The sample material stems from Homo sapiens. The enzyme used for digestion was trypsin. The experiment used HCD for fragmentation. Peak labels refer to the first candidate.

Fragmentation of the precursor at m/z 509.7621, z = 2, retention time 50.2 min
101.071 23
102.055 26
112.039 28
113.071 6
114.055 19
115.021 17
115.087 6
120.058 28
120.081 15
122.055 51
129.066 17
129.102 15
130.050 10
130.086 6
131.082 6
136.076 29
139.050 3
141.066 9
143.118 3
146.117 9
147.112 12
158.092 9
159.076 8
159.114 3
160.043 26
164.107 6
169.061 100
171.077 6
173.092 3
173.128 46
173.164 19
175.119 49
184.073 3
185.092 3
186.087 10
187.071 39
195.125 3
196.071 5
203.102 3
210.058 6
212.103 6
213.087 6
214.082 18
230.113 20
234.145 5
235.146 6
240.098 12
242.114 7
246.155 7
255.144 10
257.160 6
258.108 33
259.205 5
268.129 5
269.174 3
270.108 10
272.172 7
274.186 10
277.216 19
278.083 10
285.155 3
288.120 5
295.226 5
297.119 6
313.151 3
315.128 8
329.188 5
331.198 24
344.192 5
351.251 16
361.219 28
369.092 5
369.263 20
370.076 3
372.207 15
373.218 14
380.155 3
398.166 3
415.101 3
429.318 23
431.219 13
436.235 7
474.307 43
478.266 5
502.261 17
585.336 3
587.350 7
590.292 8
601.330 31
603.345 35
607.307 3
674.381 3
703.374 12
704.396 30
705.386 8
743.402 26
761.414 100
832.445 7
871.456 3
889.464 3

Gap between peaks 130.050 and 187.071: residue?
Spacing 57.021 -> glycine (G), residue mass 57.021.

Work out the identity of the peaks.
175.119 → y1
274.186 → y2
361.219 → y3
474.307 → y4
603.345 → y5
704.396 → y6
761.414 → y7
832.445 → y8
889.464 → y9
130.050 → b1
187.071 → b2
258.108 → b3
315.128 → b4
158.092 → y1-NH3
257.160 → y2-NH3
344.192 → y3-NH3
585.336 → y5-H2O
743.402 → y7-H2O
372.207 → y7-H2O(2+)
871.456 → y9-H2O
436.235 → y9-H2O(2+)
169.061 → b2-H2O
240.098 → b3-H2O
297.119 → b4-H2O
398.166 → b5-H2O
102.055 → a1
159.076 → a2
230.113 → a3
101.071 → GA-CO internal
129.066 → GA internal
186.087 → GAG internal
270.108 → GTE-H2O internal
288.120 → GTE internal

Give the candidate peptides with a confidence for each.
(ac)-SGAGTELSVR
Confidence in the match: 99%
Alternative assignments: none close

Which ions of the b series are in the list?
b1, b2, b3 and b4.

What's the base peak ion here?
m/z 169.061 is b2-H2O: the first 2 residues (SG), charge 1+ after loss of water.

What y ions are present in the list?
y1, y2, y3, y4, y5, y6, y7, y8 and y9.